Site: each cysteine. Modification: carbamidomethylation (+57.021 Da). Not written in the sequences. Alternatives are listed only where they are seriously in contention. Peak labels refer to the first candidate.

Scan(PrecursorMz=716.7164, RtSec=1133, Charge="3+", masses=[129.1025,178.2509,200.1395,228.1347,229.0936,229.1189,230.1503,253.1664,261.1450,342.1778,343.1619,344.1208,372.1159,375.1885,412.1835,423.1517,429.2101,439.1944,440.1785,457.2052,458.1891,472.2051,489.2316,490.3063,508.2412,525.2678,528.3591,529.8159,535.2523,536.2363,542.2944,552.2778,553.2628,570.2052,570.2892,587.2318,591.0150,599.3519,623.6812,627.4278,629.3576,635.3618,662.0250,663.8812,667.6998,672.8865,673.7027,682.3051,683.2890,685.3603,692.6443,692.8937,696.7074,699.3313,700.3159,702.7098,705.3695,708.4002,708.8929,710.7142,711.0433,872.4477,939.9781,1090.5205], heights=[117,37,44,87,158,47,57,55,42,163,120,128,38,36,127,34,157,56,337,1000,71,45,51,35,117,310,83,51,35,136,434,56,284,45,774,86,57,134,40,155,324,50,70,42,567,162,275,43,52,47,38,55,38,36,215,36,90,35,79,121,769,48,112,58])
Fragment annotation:
* 253.1664 = b2-NH3+
* 529.8159 = b8++
* 710.7142 = parent-H2O+++
* 711.0433 = parent-NH3+++
* 872.4477 = y7+
* 939.9781 = y15++
* 1090.5205 = y9+
Best candidate: LRQKYNVRSMPIRKDDE [toss-up, 60%]

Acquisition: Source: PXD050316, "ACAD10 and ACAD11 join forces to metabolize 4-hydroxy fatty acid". The sample comes from Homo sapiens. The sample: material: cell lysate affinity pull-down; extract: anti-HA pull-down. Proteins were cut into peptides with Glu-C. MS2 spectra: HCD, acquired on Orbitrap Fusion Lumos.